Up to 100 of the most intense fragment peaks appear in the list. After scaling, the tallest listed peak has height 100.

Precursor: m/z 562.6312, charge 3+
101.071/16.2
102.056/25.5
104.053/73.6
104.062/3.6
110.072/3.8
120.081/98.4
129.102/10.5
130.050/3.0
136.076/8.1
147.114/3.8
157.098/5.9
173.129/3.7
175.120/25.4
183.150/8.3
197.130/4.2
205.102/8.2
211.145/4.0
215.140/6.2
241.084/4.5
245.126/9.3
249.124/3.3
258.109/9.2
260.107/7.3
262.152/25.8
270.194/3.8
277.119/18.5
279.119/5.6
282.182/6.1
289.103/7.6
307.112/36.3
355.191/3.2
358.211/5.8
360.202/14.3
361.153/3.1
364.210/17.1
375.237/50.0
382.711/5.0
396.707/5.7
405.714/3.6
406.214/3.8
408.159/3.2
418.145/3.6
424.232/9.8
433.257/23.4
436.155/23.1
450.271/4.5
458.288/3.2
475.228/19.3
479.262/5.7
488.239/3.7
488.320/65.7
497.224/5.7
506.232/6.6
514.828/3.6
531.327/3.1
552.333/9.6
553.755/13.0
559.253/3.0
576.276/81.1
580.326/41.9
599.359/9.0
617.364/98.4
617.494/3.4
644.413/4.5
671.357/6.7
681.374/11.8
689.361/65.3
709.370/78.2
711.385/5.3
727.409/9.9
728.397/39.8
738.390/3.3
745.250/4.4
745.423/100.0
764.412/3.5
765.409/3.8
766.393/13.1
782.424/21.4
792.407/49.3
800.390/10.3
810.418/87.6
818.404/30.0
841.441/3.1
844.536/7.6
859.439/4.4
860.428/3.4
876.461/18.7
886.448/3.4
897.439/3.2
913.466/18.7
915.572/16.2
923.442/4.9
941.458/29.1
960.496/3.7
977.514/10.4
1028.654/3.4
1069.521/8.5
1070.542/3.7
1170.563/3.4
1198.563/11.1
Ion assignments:
| m/z | ion |
|---|---|
| 101.071 | Imm-Q |
| 102.056 | Imm-E |
| 104.053 | Imm-M |
| 120.081 | Imm-F |
| 136.076 | Imm-Y |
| 175.120 | y1 |
| 245.126 | y2-17 |
| 249.124 | int. FE-28 |
| 258.109 | int. QE |
| 260.107 | int. MQ |
| 262.152 | y2 |
| 270.194 | b2 |
| 277.119 | int. FE |
| 355.191 | b5(2+) |
| 358.211 | y3-17 |
| 361.153 | int. TMQ |
| 364.210 | y6-18(2+) |
| 375.237 | y3 |
| 396.707 | b6-18(2+) |
| 405.714 | b6(2+) |
| 433.257 | b3 |
| 488.320 | y4 |
| 552.333 | a4 |
| 580.326 | b4 |
| 599.359 | y5-18 |
| 617.364 | y5 |
| 681.374 | a5 |
| 709.370 | b5 |
| 727.409 | y6-18 |
| 728.397 | y6-17 |
| 745.423 | y6 |
| 782.424 | a6 |
| 792.407 | b6-18 |
| 810.418 | b6 |
| 859.439 | y7-17 |
| 876.461 | y7 |
| 913.466 | a7 |
| 923.442 | b7-18 |
| 941.458 | b7 |
| 977.514 | y8 |
| 1069.521 | b8 |
| 1170.563 | a9 |
| 1198.563 | b9 |
Candidate: RLYFETMQEILSR 99%
PTMs: none
Calculated mass: 1684.8607 Da
Precursor error: +6.6 ppm
Share of listed intensity explained: 68%
Cleavages seen: 11 of 12
Protein: Protein HflK (DVU_0684, Q72E94)
Position in protein: 329-341
Taxon: Nitratidesulfovibrio vulgaris
Precursor neutral mass: 1684.872 Da

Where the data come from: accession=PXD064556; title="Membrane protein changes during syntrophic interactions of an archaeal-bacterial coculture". Species in the dataset: Nitratidesulfovibrio vulgaris str. Hildenborough and Methanococcus maripaludis S2. Recorded for this sample: material: whole cells; medium: CCMA medium, anaerobic, 37 °C; time: stationary phase. The protease used was trypsin. For these measurements the instrument was Orbitrap Exploris 480 and fragmentation was done by HCD.